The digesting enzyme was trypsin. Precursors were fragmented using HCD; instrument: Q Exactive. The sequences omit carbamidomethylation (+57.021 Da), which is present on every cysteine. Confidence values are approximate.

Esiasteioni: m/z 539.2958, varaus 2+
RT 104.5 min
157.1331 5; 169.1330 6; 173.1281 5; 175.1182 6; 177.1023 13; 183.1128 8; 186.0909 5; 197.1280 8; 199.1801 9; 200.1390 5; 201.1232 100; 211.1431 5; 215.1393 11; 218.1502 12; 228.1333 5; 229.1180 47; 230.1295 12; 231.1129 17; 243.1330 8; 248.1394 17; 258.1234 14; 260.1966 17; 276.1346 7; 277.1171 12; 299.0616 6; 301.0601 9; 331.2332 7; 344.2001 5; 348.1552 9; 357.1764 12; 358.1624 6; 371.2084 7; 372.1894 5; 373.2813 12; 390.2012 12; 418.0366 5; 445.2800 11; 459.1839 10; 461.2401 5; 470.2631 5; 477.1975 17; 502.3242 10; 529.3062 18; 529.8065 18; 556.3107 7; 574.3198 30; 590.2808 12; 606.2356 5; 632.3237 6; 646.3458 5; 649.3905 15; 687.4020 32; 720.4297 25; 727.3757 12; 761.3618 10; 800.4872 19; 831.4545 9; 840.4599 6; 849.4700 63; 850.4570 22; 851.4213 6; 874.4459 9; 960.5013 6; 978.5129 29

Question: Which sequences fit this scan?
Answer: VEEAFEILK
Confidence: almost certain
Other candidates: none in contention

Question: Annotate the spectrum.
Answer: 201.1232 -> a2 | 849.4700 -> y7 | 229.1180 -> b2 | 978.5129 -> y8 | 720.4297 -> y6 | 477.1975 -> internal-EEAF | 260.1966 -> y2 | 649.3905 -> y5 | 373.2813 -> y3 | 390.2012 -> internal-FEI | 502.3242 -> y4 | 348.1552 -> internal-EAF | 831.4545 -> y7-H2O | 960.5013 -> y8-H2O | 358.1624 -> b3 | 461.2401 -> internal-AFEI | 372.1894 -> internal-FEI-H2O

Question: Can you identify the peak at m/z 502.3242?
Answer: m/z 502.3242, ion y4, the last 4 residues (EILK), charge 1+.

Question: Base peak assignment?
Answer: m/z 201.1232 = a2; the first 2 residues (VE), charge 1+, minus CO.